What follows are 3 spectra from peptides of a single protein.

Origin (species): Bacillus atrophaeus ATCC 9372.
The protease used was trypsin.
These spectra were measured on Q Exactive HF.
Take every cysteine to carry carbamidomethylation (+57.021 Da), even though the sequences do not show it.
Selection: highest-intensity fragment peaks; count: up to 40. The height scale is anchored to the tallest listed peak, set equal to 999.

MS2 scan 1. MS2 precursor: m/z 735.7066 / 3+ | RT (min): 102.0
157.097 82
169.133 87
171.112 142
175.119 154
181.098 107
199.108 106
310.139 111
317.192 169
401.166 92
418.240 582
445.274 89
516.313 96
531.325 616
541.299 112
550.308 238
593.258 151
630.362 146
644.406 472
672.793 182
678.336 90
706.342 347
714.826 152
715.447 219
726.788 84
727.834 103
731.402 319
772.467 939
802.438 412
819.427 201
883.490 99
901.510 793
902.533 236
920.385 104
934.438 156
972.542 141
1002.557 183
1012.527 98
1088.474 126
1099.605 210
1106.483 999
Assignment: KDGEYILDGDPTEGALLTAAR 0.99
Peak annotations:
y1: 175.119
y3: 317.192
y4: 418.240
y5: 531.325
y6: 644.406
y7: 715.447
y8: 772.467
y9: 901.510
y10: 1002.557
y11: 1099.605
y11^2+: 550.308
b5: 593.258
b6: 706.342
b7: 819.427
b8: 934.438
b10: 1106.483
y9-H2O: 883.490
y11-H2O^2+: 541.299
b10-H2O: 1088.474
int(PT-CO): 171.112
int(PT-H2O): 181.098
int(PT): 199.108
int(LDGD): 401.166

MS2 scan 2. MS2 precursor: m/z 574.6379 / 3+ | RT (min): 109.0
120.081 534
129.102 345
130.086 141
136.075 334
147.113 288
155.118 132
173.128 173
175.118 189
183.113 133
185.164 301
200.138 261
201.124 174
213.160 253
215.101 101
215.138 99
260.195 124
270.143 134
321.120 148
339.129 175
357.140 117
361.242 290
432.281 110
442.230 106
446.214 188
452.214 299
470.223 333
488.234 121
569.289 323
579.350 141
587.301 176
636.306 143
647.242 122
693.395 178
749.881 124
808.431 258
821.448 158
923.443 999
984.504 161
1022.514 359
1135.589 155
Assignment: EASSLVLVDDNFATIK 0.99
Peak annotations:
y1: 147.113
y2: 260.195
y3: 361.242
y4: 432.281
y5: 579.350
y6: 693.395
y8: 923.443
y9: 1022.514
y10: 1135.589
b5: 488.234
b6: 587.301
y1-H2O: 129.102
y1-NH3: 130.086
b4-H2O: 357.140
b5-H2O: 470.223
b6-H2O: 569.289
int(SL-CO): 173.128
int(SL-H2O): 183.113
int(LV-CO): 185.164
int(SL): 201.124
int(LV): 213.160
int(VD): 215.101
int(TI): 215.138
immonium F: 120.081

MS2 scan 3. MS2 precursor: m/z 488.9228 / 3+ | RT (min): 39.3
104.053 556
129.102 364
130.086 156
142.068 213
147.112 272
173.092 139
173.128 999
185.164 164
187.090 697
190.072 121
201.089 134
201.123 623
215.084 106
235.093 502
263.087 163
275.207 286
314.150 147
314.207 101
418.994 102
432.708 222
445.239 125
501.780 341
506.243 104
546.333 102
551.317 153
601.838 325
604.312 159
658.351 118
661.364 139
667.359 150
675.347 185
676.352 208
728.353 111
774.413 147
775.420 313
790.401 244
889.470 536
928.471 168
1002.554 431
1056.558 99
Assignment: MMTVIVEDRDKK 0.99
Peak annotations:
y1: 147.112
y2: 275.207
y4: 546.333
y5: 661.364
y6: 790.401
y7: 889.470
y7^2+: 445.239
y8: 1002.554
y8^2+: 501.780
y9^2+: 551.317
y10^2+: 601.838
y11^2+: 667.359
b2: 263.087
y1-H2O: 129.102
y1-NH3: 130.086
y11-H2O^2+: 658.351
a2: 235.093
int(TV-CO): 173.128
int(TV): 201.123
int(TVI): 314.207
immonium M: 104.053

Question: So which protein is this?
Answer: P-type calcium transport ATPase (BATR1942_05620, A0ABN3ZBE9).

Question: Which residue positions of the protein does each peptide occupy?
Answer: KDGEYILDGDPTEGALLTAAR (394-414), MMTVIVEDRDKK (441-452), EASSLVLVDDNFATIK (660-675).

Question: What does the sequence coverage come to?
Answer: 49 out of 890 residues (6%).